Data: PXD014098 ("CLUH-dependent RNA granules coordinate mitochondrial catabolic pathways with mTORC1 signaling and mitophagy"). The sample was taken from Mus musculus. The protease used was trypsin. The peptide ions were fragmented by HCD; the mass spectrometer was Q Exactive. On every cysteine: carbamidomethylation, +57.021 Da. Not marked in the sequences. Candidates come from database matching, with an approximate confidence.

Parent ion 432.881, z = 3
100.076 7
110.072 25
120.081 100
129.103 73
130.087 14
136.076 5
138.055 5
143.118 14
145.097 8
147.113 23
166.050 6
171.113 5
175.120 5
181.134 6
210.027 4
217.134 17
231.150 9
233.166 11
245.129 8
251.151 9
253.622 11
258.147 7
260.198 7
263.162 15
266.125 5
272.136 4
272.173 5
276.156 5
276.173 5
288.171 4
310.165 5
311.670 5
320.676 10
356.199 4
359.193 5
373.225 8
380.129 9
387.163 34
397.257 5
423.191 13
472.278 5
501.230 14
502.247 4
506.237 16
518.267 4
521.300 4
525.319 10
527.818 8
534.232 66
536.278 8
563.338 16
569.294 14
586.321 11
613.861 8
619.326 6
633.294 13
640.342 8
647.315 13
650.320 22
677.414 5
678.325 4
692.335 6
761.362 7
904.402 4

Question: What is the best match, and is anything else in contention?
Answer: DRDFLNLM[Oxidation]EK [firm]

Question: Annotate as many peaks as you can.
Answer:
120.08  F immonium
129.10  y1-H2O+
534.23  b4+
387.16  b3+
147.11  y1+
650.32  y5+
506.24  a4+
130.09  y1-NH3+
633.29  y5-NH3+
647.32  b5+
423.19  y3+
586.32  y5-CH4SO+
536.28  y4+
761.36  b6+
258.15  y2-H2O+
619.33  a5+
472.28  y4-CH4SO+
359.19  y3-CH4SO+
276.16  y2+
272.14  b2+
518.27  y4-H2O+